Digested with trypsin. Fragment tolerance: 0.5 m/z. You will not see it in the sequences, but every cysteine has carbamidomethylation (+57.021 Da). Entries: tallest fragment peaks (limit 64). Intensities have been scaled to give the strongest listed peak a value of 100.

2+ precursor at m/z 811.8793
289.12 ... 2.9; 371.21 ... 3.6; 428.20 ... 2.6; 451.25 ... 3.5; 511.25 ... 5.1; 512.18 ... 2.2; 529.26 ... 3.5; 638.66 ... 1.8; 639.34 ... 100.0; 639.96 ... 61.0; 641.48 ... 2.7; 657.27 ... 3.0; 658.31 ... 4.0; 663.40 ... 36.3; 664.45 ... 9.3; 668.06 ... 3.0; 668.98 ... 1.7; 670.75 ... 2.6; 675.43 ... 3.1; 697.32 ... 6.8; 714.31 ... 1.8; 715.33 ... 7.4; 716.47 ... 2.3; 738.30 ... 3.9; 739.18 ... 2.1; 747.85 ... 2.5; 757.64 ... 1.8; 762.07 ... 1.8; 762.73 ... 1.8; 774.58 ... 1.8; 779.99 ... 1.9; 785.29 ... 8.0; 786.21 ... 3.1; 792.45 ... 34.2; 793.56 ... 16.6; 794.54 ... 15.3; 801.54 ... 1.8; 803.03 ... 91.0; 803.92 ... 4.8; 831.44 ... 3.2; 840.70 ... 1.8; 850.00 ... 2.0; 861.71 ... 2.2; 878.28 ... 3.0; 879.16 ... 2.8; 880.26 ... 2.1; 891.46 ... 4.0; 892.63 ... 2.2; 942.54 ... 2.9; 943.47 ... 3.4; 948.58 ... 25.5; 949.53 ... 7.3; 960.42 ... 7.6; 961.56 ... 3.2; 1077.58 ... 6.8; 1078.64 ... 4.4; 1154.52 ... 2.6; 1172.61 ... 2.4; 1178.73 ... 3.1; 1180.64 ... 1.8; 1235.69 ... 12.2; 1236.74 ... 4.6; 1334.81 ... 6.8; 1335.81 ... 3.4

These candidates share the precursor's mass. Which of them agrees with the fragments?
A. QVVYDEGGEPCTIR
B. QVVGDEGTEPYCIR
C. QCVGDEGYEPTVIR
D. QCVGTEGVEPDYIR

D, which is QCVGTEGVEPDYIR. b and y ions that find a matching peak: 2 for A, 3 for B, 9 for C and 16 for D.

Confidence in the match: high, 99%
Ions assigned: {"y3+": 451.25, "y5+": 663.40, "y6+": 792.45, "y7+": 891.46, "y8+": 948.58, "y9+": 1077.58, "y10+": 1178.73, "y11+": 1235.69, "y12+": 1334.81, "y12++": 668.06, "b2+": 289.12, "b6+": 675.43, "b8+": 831.44, "b9+": 960.42, "b11+": 1172.61, "b3-NH3+": 371.21, "b4-NH3+": 428.20, "b5-NH3+": 529.26, "b6-H2O+": 657.27, "b6-NH3+": 658.31, "b7-H2O+": 714.31, "b7-NH3+": 715.33, "b9-H2O+": 942.54, "b9-NH3+": 943.47, "b11-H2O+": 1154.52, "precursor-H2O++": 803.03, "y5+ 13C": 664.45, "b7-NH3+ 13C": 716.47, "y6+ 13C": 793.56, "y7+ 13C": 892.63, "y8+ 13C": 949.53, "b9+ 13C": 961.56, "y9+ 13C": 1078.64, "y11+ 13C": 1236.74, "y12+ 13C": 1335.81}